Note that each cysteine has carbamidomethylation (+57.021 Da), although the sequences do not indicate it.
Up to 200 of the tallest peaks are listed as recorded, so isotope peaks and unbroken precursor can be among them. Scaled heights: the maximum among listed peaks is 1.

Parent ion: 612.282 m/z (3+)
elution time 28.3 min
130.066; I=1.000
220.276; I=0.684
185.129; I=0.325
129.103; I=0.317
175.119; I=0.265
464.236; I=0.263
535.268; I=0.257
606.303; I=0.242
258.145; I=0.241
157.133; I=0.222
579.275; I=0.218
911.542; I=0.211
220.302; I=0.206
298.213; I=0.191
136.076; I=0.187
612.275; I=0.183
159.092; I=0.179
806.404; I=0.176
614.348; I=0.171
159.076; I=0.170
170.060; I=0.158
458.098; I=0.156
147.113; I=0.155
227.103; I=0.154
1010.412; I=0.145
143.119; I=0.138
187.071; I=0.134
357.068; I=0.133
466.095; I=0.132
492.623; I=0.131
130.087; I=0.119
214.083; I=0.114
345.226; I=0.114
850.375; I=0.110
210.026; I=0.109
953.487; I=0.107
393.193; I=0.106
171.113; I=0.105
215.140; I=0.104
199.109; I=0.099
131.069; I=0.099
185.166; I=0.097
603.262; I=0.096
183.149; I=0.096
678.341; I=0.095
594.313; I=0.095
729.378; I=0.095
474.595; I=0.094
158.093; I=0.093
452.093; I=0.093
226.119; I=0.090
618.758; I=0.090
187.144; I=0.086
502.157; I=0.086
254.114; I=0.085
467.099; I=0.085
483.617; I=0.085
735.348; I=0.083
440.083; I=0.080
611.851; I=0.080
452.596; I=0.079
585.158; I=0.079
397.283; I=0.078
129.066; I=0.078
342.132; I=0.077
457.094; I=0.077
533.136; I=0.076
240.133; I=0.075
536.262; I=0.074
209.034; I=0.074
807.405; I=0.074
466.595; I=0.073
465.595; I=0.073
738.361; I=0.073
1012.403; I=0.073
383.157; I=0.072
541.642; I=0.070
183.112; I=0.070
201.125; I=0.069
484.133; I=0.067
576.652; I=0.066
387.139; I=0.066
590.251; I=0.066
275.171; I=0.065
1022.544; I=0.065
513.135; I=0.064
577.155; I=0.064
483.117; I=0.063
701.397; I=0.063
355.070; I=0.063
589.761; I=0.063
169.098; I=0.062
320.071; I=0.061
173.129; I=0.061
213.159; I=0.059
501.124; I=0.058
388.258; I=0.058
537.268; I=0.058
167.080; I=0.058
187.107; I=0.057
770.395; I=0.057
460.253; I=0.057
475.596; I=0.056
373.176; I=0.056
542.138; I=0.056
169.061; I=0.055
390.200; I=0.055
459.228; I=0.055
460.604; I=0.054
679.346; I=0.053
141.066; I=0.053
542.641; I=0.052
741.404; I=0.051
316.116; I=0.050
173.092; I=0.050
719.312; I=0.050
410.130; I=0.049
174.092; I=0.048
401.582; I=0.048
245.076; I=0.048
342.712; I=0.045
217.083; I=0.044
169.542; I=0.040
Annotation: a2+ 157.13, y1-NH3+ 158.09, y1+ 175.12, b2+ 185.13, b3+ 298.21, y3+ 393.19, b4+ 397.28, y4+ 464.24, y5+ 535.27, y6+ 606.30, y11++ 618.76, y7+ 735.35, y8+ 850.38, y9+ 1010.41
Peptide: ALLVSDPECDEAAASMR
Reliability: near certain, 99%
Formula: C74H123N21O29S2; Monoisotopic mass: 1833.8237 Da; Matched intensity: 18%; Neutral mass: 1833.824 Da

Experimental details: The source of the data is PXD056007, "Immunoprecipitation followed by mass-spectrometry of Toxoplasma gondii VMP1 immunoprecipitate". Species of origin: Toxoplasma gondii RH. Sample details: strain: RH TIR1; material: tachyzoites grown in human foreskin fibroblasts; genotype: parental (RHTIR1); treatment: no auxin (IAA); time: 48 h post-infection; extract: anti-HA immunoprecipitate. Enzyme: trypsin. Fragmentation was carried out by HCD, with Q Exactive HF as the instrument.